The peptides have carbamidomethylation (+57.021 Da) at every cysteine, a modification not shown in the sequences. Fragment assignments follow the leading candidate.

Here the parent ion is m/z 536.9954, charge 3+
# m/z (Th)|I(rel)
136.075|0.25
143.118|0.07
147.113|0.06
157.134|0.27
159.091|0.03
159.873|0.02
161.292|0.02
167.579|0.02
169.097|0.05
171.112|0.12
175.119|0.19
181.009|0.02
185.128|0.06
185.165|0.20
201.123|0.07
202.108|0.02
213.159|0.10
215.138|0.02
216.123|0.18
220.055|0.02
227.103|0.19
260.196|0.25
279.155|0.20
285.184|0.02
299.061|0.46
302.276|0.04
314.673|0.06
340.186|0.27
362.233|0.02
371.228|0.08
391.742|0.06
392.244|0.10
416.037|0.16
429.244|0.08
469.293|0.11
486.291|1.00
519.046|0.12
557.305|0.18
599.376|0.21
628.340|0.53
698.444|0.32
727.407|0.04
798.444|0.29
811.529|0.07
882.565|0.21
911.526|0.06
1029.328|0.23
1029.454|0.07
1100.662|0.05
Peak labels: 143.12 is internal-AV-CO | 147.11 is y1+ | 157.13 is internal-AL-CO | 171.11 is internal-AV | 185.13 is internal-AL | 185.17 is internal-LV-CO | 213.16 is internal-LV | 227.10 is internal-PE | 260.20 is y2+ | 279.16 is b6++ | 314.67 is b7++ | 340.19 is internal-LPE | 371.23 is y3-H2O+ | 429.24 is b5+ | 486.29 is y4+ | 557.31 is b6+ | 599.38 is y5+ | 628.34 is b7+ | 698.44 is y6+ | 727.41 is b8+ | 798.44 is b9+ | 811.53 is y7+ | 882.57 is y8+ | 911.53 is b10+
Best candidate: KTGAAQAVALVLPELK
P(correct): 0.99
Modifications: none
Chemical formula: C73H129N19O21
Monoisotopic mass: 1607.9610 Da
Mass error: +2.1 ppm
Bond coverage: 10 of 15
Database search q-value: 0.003
Cleavage: one end was not made by the enzyme
Order not shown by the fragments: K1-A5, P13-E14

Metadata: Digestion was done with trypsin. Measurements were performed with Q Exactive as the instrument.